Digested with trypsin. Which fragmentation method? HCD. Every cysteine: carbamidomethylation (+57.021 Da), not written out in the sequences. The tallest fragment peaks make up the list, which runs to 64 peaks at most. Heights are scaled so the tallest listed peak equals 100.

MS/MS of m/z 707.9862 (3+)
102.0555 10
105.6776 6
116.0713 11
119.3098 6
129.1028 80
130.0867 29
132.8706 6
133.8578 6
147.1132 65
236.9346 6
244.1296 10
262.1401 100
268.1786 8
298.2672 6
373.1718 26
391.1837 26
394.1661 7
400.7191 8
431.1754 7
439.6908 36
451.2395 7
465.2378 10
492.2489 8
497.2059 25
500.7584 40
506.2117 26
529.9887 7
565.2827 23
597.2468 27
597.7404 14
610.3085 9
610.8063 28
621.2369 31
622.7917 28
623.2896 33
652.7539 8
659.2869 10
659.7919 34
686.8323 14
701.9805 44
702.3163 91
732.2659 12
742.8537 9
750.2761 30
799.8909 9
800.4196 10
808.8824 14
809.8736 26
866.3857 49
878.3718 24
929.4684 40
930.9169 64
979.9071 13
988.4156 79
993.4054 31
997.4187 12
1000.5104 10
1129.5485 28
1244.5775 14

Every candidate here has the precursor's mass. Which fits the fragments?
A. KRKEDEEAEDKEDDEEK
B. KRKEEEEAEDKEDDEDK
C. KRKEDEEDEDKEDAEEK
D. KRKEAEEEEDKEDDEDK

Option B, KRKEEEEAEDKEDDEDK. The counts of b and y ions that match are 3 for A, 27 for B, 3 for C and 22 for D.

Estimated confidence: 99%
Marked peaks:
- 102.0555: E immonium
- 129.1028: y1-H2O
- 130.0867: y1-NH3
- 147.1132: y1
- 244.1296: y2-H2O
- 262.1401: y2
- 268.1786: b2-NH3
- 373.1718: y3-H2O
- 391.1837: y3
- 400.7191: b6++
- 431.1754: y7-NH3++
- 439.6908: y7++
- 465.2378: b7++
- 492.2489: b8-NH3++
- 497.2059: y8++
- 500.7584: b8++
- 506.2117: y4
- 565.2827: b9++
- 597.2468: y10++
- 621.2369: y5
- 622.7917: b10++
- 623.2896: b10++ isotope
- 652.7539: y11-H2O++
- 686.8323: b11++
- 701.9805: prec-H2O+++
- 702.3163: prec-NH3+++
- 732.2659: y6-H2O
- 742.8537: b12-NH3++
- 750.2761: y6
- 800.4196: b6
- 808.8824: b13++
- 866.3857: b14++
- 878.3718: y7
- 929.4684: b7
- 930.9169: b15++
- 979.9071: b16-NH3++
- 988.4156: b16++
- 993.4054: y8
- 997.4187: y16++
- 1000.5104: b8
- 1129.5485: b9
- 1244.5775: b10